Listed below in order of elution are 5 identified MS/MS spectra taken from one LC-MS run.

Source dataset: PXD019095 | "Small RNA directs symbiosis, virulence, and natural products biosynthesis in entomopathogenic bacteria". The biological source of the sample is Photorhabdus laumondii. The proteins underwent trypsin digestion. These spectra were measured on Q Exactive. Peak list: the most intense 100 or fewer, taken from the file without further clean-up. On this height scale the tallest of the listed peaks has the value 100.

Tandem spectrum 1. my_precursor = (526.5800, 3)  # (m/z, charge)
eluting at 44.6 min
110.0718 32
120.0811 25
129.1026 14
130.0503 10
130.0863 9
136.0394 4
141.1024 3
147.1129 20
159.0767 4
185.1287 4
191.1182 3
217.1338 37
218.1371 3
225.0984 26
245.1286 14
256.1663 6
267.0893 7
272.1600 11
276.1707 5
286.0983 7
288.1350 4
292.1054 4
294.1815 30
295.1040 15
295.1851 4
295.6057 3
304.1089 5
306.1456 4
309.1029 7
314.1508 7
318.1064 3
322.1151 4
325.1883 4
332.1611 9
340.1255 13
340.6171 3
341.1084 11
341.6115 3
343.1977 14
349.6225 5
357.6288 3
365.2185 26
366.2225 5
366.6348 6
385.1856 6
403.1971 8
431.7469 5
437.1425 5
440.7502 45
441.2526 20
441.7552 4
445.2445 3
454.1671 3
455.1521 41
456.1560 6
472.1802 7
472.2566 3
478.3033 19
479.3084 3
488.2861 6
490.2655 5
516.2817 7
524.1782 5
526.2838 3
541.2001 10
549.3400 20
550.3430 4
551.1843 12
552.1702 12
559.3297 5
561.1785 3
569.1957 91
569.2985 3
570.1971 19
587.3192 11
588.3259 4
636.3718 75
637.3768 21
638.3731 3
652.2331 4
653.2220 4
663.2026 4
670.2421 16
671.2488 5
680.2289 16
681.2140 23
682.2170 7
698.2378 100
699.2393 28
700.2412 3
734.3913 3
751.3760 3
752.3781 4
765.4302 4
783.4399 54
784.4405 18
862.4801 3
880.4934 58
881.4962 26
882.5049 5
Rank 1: HSDDNEPFSALAFK
Conf.: 0.99
Molecular formula: C70H100N18O24 | Calculated monoisotopic mass: 1576.7158 Da | Mass error: +1.5 ppm | Order not fixed by the main ion series: H1-S2
Peaks accounted for:
imm H: 110.0718
imm F: 120.0811
y1-H2O+: 129.1026
y1-NH3+: 130.0863
y1+: 147.1129
int SA: 159.0767
int AL: 185.1287
int PF-CO: 217.1338
int PF-CO iso1: 218.1371
b2+: 225.0984
int PF: 245.1286
int ALA: 256.1663
int SAL: 272.1600
y2-H2O+: 276.1707
int FSA-H2O: 288.1350
y2+: 294.1815
y2+ iso1: 295.1851
int FSA: 306.1456
int PFS-H2O: 314.1508
b3-H2O+: 322.1151
int PFS: 332.1611
b3+: 340.1255
b6-H2O++: 340.6171
b6-NH3++: 341.1084
b6-NH3++ iso1: 341.6115
int SALA: 343.1977
b6++: 349.6225
y3+: 365.2185
y3+ iso1: 366.2225
int PFSA: 403.1971
y8-H2O++: 431.7469
b4-H2O+: 437.1425
y8++: 440.7502
y8++ iso1: 441.2526
y8++ iso2: 441.7552
b4+: 455.1521
b4+ iso1: 456.1560
y4+: 478.3033
y4+ iso1: 479.3084
int PFSAL: 516.2817
a5+: 541.2001
y5+: 549.3400
y5+ iso1: 550.3430
b5-H2O+: 551.1843
b5-NH3+: 552.1702
b5+: 569.1957
b5+ iso1: 570.1971
int PFSALA: 587.3192
int PFSALA iso1: 588.3259
y6+: 636.3718
y6+ iso1: 637.3768
y6+ iso2: 638.3731
a6+: 670.2421
a6+ iso1: 671.2488
b6-H2O+: 680.2289
b6-NH3+: 681.2140
b6-NH3+ iso1: 682.2170
b6+: 698.2378
b6+ iso1: 699.2393
b6+ iso2: 700.2412
y7-H2O+: 765.4302
y7+: 783.4399
y7+ iso1: 784.4405
y8-H2O+: 862.4801
y8+: 880.4934
y8+ iso1: 881.4962
y8+ iso2: 882.5049

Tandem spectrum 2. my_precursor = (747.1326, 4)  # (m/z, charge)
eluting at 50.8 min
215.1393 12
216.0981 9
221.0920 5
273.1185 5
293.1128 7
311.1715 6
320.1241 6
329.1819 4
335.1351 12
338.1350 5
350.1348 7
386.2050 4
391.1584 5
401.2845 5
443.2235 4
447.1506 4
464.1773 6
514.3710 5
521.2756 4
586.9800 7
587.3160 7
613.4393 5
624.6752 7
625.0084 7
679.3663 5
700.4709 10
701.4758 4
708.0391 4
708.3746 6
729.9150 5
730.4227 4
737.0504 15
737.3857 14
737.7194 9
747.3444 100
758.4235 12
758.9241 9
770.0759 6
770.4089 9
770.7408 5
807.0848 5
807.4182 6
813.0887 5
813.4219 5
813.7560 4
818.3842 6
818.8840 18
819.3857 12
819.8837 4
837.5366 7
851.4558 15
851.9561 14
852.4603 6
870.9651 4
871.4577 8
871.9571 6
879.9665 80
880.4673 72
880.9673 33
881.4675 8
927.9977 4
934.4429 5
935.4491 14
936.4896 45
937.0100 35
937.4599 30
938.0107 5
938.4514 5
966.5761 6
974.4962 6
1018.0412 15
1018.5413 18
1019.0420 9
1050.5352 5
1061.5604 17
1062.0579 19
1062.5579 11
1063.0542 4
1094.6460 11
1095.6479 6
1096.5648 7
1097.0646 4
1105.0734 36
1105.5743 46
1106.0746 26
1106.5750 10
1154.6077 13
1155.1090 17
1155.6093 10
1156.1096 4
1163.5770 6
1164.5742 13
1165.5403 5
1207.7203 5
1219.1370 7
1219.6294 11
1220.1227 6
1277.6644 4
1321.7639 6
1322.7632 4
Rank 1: LTNGYEVSSYIGGEGHNLQEHSVILIR
Conf.: 0.99
Molecular formula: C131H205N37O43 | Calculated monoisotopic mass: 2984.4992 Da | Mass error: +0.7 ppm | Order not fixed by the main ion series: L1-T2, G13-E14, L25-R27
Peaks accounted for:
b2+: 215.1393
int TN: 216.0981
int GY: 221.0920
int TNG: 273.1185
int YE: 293.1128
b3-H2O+: 311.1715
int SSY-H2O: 320.1241
b3+: 329.1819
int NGY: 335.1351
int SSY: 338.1350
int GYE: 350.1348
b4+: 386.2050
y3+: 401.2845
int NGYE: 464.1773
y4+: 514.3710
y16+++: 586.9800
y16+++ iso1: 587.3160
y5+: 613.4393
y17+++: 624.6752
y17+++ iso1: 625.0084
y6+: 700.4709
y6+ iso1: 701.4758
y19+++: 708.0391
y19+++ iso1: 708.3746
y12++: 729.9150
y12++ iso1: 730.4227
y20+++: 737.0504
y20+++ iso1: 737.3857
y20+++ iso2: 737.7194
y13++: 758.4235
y13++ iso1: 758.9241
y21+++: 770.0759
y21+++ iso1: 770.4089
y21+++ iso2: 770.7408
y22+++: 813.0887
y22+++ iso1: 813.4219
y22+++ iso2: 813.7560
y7+: 837.5366
y15++: 851.4558
y15++ iso1: 851.9561
y15++ iso2: 852.4603
y16-H2O++: 870.9651
y16-NH3++: 871.4577
y16-NH3++ iso1: 871.9571
y16++: 879.9665
y16++ iso1: 880.4673
y16++ iso2: 880.9673
y16++ iso3: 881.4675
y17-NH3++: 927.9977
y8+: 966.5761
y18++: 1018.0412
y18++ iso1: 1018.5413
y18++ iso2: 1019.0420
y19++: 1061.5604
y19++ iso1: 1062.0579
y19++ iso2: 1062.5579
y19++ iso3: 1063.0542
y9+: 1094.6460
y9+ iso1: 1095.6479
y20-NH3++: 1096.5648
y20-NH3++ iso1: 1097.0646
y20++: 1105.0734
y20++ iso1: 1105.5743
y20++ iso2: 1106.0746
y20++ iso3: 1106.5750
y21++: 1154.6077
y21++ iso1: 1155.1090
y21++ iso2: 1155.6093
y21++ iso3: 1156.1096
y10+: 1207.7203
y22++: 1219.1370
y22++ iso1: 1219.6294
y22++ iso2: 1220.1227
y11+: 1321.7639
y11+ iso1: 1322.7632

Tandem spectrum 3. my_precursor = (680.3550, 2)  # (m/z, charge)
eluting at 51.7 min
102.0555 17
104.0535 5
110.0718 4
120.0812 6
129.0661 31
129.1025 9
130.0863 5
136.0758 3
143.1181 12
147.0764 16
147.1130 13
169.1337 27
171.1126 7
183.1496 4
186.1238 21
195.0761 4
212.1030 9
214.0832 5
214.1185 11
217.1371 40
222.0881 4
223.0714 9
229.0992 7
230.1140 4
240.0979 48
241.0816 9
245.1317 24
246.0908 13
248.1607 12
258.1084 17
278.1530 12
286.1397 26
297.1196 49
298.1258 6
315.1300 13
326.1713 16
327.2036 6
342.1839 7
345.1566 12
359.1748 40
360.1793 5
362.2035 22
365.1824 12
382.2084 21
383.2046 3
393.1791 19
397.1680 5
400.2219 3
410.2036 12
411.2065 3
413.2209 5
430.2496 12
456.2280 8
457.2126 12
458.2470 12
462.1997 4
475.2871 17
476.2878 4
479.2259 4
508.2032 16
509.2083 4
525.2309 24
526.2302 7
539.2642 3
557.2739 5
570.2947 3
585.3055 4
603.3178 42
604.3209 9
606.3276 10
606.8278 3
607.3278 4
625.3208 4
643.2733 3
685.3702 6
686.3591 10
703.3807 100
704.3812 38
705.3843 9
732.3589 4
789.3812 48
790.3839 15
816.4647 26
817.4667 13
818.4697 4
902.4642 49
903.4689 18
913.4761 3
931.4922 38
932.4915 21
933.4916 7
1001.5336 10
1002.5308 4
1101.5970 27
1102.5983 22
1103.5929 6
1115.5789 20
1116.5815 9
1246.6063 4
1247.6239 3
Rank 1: IMNVLGEPIDMK
Conf.: 0.99
Molecular formula: C59H102N14O18S2 | Calculated monoisotopic mass: 1358.6938 Da | Mass error: +1.2 ppm | Order not fixed by the main ion series: P8-I9
Peaks accounted for:
imm E: 102.0555
imm M: 104.0535
y1-H2O+: 129.1025
y1-NH3+: 130.0863
y1+: 147.1130
a2+: 217.1371
b2+: 245.1317
y2+: 278.1530
int PID: 326.1713
int NVL: 327.2036
int MNV: 345.1566
b3+: 359.1748
b3+ iso1: 360.1793
y3+: 393.1791
a4+: 430.2496
int PIDM: 457.2126
b4+: 458.2470
y5-H2O+: 585.3055
y5+: 603.3178
y5+ iso1: 604.3209
y6+: 732.3589
y7+: 789.3812
y7+ iso1: 790.3839
y8+: 902.4642
y8+ iso1: 903.4689
y9+: 1001.5336
y9+ iso1: 1002.5308
y10+: 1115.5789
y10+ iso1: 1116.5815
y11+: 1246.6063
y11+ iso1: 1247.6239
Further peaks fit a co-eluting peptide: EQGLDLPMLNTK, charge 2, m/z 679.85; its peaks: y2+ 248.1607, b2+ 258.1084, b3+ 315.1300, y3+ 362.2035, y4+ 475.2871, y5+ 606.3276, y6+ 703.3807, y7+ 816.4647, y8+ 931.4922, y10+ 1101.5970

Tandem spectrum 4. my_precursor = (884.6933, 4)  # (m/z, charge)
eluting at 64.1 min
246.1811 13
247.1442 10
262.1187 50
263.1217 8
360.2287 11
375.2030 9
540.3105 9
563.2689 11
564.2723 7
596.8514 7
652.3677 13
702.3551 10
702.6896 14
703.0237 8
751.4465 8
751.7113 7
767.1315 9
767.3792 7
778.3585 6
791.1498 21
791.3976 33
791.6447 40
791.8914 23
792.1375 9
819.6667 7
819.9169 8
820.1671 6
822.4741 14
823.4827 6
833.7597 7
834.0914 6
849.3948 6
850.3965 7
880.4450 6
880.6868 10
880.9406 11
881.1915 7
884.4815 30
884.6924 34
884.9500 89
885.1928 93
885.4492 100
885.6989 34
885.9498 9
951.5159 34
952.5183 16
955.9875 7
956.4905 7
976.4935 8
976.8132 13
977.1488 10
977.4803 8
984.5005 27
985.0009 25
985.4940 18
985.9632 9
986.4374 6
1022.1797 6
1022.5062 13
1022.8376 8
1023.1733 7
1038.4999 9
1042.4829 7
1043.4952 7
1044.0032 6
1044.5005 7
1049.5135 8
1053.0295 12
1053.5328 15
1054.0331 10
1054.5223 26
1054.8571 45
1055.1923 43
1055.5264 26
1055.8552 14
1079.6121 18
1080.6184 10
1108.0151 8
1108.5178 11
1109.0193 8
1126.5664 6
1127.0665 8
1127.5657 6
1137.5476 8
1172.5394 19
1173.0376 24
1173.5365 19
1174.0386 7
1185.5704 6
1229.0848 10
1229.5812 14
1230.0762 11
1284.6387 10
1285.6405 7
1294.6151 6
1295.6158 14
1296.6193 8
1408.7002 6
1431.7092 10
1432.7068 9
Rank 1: FNLPHNSLDFVFHGGSGSTAEEIKEAVSYGVVK
Conf.: 0.99
Molecular formula: C160H239N41O50 | Calculated monoisotopic mass: 3534.7419 Da | Mass error: +0.6 ppm | Order not fixed by the main ion series: F1-N2, N6-D9, G15-A20, A26-V27, S28-V31, V32-K33
Peaks accounted for:
y2+: 246.1811
int FV: 247.1442
b2+: 262.1187
b2+ iso1: 263.1217
b3+: 375.2030
y10++: 540.3105
y11++: 596.8514
y6+: 652.3677
y21+++: 702.3551
y21+++ iso1: 702.6896
y21+++ iso2: 703.0237
y30++++: 791.1498
y30++++ iso1: 791.3976
y30++++ iso2: 791.6447
y30++++ iso3: 791.8914
y8+: 822.4741
y8+ iso1: 823.4827
precursor-NH3++++: 880.4450
precursor-NH3++++ iso1: 880.6868
precursor-NH3++++ iso2: 880.9406
precursor-NH3++++ iso3: 881.1915
precursor++++: 884.6924
precursor++++ iso1: 884.9500
precursor++++ iso2: 885.1928
precursor++++ iso3: 885.4492
y9+: 951.5159
y9+ iso1: 952.5183
y19++: 955.9875
y19++ iso1: 956.4905
y28+++: 976.4935
y28+++ iso1: 976.8132
y28+++ iso2: 977.1488
y28+++ iso3: 977.4803
y20++: 984.5005
y20++ iso1: 985.0009
y20++ iso2: 985.4940
y29+++: 1022.1797
y29+++ iso1: 1022.5062
y29+++ iso2: 1022.8376
y29+++ iso3: 1023.1733
b9+: 1038.4999
b20++: 1043.4952
b20++ iso1: 1044.0032
b20++ iso2: 1044.5005
y21++: 1053.0295
y21++ iso1: 1053.5328
y21++ iso2: 1054.0331
y30+++: 1054.5223
y30+++ iso1: 1054.8571
y30+++ iso2: 1055.1923
y30+++ iso3: 1055.5264
y10+: 1079.6121
y10+ iso1: 1080.6184
b21++: 1108.0151
b21++ iso1: 1108.5178
b21++ iso2: 1109.0193
y22++: 1126.5664
y22++ iso1: 1127.0665
y22++ iso2: 1127.5657
b22++: 1172.5394
b22++ iso1: 1173.0376
b22++ iso2: 1173.5365
b22++ iso3: 1174.0386
b10+: 1185.5704
b23++: 1229.0848
b23++ iso1: 1229.5812
b23++ iso2: 1230.0762
b11+: 1284.6387
b11+ iso1: 1285.6405
b12+: 1431.7092
b12+ iso1: 1432.7068

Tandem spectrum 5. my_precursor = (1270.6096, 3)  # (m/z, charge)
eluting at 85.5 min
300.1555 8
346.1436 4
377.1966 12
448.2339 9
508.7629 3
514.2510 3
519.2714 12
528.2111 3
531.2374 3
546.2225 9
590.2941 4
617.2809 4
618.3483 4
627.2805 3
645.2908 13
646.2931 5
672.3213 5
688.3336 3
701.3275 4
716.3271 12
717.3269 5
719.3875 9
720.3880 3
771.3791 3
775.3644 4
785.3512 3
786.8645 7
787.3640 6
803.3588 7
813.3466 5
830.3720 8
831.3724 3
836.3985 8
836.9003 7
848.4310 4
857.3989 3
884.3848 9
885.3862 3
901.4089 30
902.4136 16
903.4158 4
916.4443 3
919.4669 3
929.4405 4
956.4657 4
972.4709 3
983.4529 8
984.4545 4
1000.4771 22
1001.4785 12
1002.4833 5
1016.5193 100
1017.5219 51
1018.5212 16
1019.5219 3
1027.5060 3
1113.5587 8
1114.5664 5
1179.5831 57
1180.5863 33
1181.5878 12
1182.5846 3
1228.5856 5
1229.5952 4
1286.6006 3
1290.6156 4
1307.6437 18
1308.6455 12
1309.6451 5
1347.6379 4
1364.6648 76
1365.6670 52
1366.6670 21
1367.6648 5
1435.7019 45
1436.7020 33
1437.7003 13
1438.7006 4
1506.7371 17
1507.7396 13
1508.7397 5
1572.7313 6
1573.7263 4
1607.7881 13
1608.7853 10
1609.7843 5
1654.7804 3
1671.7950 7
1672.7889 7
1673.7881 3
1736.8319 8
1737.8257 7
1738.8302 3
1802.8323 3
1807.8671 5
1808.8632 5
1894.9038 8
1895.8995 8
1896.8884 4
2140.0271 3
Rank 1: AEVMDVANAVLDGTDAVMLSAETAAGQYPAETVAAMAR
Conf.: 0.99
Molecular formula: C160H261N43O58S3 | Calculated monoisotopic mass: 3808.7958 Da | Mass error: +2.9 ppm | Order not fixed by the main ion series: A1-V3, M4-D5, G13-A16, T32-V33, M36-R38
Peaks accounted for:
b3+: 300.1555
int VMD: 346.1436
y3+: 377.1966
y4+: 448.2339
y10++: 508.7629
y5+: 519.2714
b5-H2O+: 528.2111
b5+: 546.2225
y11++: 590.2941
b6-H2O+: 627.2805
b6+: 645.2908
b6+ iso1: 646.2931
a7+: 688.3336
b7+: 716.3271
b7+ iso1: 717.3269
y7+: 719.3875
y7+ iso1: 720.3880
b8-NH3+: 813.3466
b8+: 830.3720
b8+ iso1: 831.3724
y8+: 848.4310
b9-NH3+: 884.3848
b9-NH3+ iso1: 885.3862
b9+: 901.4089
b9+ iso1: 902.4136
b9+ iso2: 903.4158
y9+: 919.4669
a10+: 972.4709
b10-NH3+: 983.4529
b10-NH3+ iso1: 984.4545
b10+: 1000.4771
b10+ iso1: 1001.4785
b10+ iso2: 1002.4833
y10+: 1016.5193
y10+ iso1: 1017.5219
y10+ iso2: 1018.5212
y10+ iso3: 1019.5219
b11+: 1113.5587
b11+ iso1: 1114.5664
y11+: 1179.5831
y11+ iso1: 1180.5863
y11+ iso2: 1181.5878
y11+ iso3: 1182.5846
b12+: 1228.5856
b12+ iso1: 1229.5952
y12-NH3+: 1290.6156
y12+: 1307.6437
y12+ iso1: 1308.6455
y12+ iso2: 1309.6451
y13-NH3+: 1347.6379
y13+: 1364.6648
y13+ iso1: 1365.6670
y13+ iso2: 1366.6670
y13+ iso3: 1367.6648
y14+: 1435.7019
y14+ iso1: 1436.7020
y14+ iso2: 1437.7003
y14+ iso3: 1438.7006
y15+: 1506.7371
y15+ iso1: 1507.7396
y15+ iso2: 1508.7397
b16+: 1572.7313
b16+ iso1: 1573.7263
y16+: 1607.7881
y16+ iso1: 1608.7853
y16+ iso2: 1609.7843
b17+: 1671.7950
b17+ iso1: 1672.7889
b17+ iso2: 1673.7881
y17+: 1736.8319
y17+ iso1: 1737.8257
y17+ iso2: 1738.8302
b18+: 1802.8323
y18+: 1807.8671
y18+ iso1: 1808.8632
y19+: 1894.9038
y19+ iso1: 1895.8995
y19+ iso2: 1896.8884